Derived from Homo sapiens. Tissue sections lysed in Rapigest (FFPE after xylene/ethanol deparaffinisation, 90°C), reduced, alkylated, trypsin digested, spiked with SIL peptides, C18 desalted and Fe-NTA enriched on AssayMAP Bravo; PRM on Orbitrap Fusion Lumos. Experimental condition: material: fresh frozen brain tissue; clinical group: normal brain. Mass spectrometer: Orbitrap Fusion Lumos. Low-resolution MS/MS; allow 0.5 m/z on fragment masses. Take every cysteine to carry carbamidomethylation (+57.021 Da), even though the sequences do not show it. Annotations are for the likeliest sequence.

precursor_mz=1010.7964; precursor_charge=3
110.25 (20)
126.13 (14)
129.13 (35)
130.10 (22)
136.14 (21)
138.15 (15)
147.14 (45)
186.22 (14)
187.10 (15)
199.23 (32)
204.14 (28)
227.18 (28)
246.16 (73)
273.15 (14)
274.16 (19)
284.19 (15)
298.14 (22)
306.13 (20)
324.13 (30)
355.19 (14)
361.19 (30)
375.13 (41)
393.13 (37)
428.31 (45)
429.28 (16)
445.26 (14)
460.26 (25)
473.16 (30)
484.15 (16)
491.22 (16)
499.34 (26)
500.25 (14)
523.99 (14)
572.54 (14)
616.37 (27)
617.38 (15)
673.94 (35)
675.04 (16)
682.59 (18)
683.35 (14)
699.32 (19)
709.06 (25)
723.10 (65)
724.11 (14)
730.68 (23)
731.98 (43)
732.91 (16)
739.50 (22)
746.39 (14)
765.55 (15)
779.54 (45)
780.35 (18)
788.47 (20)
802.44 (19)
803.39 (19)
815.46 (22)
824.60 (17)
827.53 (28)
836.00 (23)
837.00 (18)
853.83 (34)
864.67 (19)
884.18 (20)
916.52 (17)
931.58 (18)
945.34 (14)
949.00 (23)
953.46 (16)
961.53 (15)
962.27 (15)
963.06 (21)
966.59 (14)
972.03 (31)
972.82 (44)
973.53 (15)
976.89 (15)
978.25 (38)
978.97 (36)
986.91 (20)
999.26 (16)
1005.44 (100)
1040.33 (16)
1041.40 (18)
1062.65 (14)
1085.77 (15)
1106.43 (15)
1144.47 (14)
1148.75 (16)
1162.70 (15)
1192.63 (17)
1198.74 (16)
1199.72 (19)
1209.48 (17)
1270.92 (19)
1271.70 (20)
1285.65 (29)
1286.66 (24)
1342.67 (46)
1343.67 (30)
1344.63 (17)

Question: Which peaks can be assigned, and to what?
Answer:
147.14: y1
246.16: y2
361.19: y3
460.26: y4
616.37: y6
802.44: y8
931.58: y9
1285.65: y12
1342.67: y13
853.83: y16++
1085.77: y20++
1270.92: y24++
187.10: b2
324.13: b3
491.22: b4
731.98: b13++
788.47: b14++
129.13: y1-H2O
306.13: b3-H2O
393.13: b4-H3PO4
473.16: b4-H2O
1144.47: b11-H2O
739.50: b14-H3PO4++
779.54: b14-H2O++
836.00: b15-H2O++
824.60: b16-H3PO4++
962.27: b9 or b27+++
978.25: precursor-H3PO4+++
136.14: imm Y
1343.67: y13 isotope

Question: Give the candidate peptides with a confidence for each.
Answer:
* EGHS[Phospho]PEGSTVTYHLLGPQEEGEGVVDVK (confidence 0.98)